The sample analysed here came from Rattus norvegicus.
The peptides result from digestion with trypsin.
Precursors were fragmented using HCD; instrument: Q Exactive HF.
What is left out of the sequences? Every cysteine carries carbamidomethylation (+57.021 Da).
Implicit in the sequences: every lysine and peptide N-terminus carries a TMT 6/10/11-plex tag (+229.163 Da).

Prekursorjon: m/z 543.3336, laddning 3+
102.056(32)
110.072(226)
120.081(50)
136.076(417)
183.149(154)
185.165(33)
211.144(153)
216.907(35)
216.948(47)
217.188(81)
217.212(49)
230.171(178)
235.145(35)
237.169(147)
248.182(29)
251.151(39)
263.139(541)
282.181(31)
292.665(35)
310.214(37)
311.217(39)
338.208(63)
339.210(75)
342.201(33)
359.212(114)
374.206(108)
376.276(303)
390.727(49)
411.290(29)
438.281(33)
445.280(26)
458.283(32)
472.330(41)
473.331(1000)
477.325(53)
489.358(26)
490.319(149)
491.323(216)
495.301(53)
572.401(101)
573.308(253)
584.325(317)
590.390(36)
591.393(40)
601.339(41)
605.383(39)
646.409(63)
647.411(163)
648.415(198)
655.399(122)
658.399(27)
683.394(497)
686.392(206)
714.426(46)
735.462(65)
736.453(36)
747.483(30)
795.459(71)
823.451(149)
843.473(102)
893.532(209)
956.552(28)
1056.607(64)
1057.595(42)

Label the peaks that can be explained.
376.276,y1
473.331,y2
237.169,y2^2
572.401,y3
735.462,y4
359.212,b1
584.325,b3
683.394,b4
893.532,b6
1056.607,b7
655.399,a4
183.149,int PL-CO
211.144,int PL
235.145,int YV-CO
263.139,int YV
310.214,int VPL
374.206,int PLY
102.056,immonium E
136.076,immonium Y
230.171,tag ion

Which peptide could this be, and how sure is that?
EPQVPLYVPK (prob. 0.99)

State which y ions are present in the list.
y1, y2, y3 and y4.

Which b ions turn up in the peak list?
b1, b3, b4, b6 and b7.

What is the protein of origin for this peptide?
Epidermal growth factor receptor kinase substrate 8-like protein 2 (Eps8l2_predicted, A6HXU8), residues 426 to 435 (other genes whose proteins hold it: 1).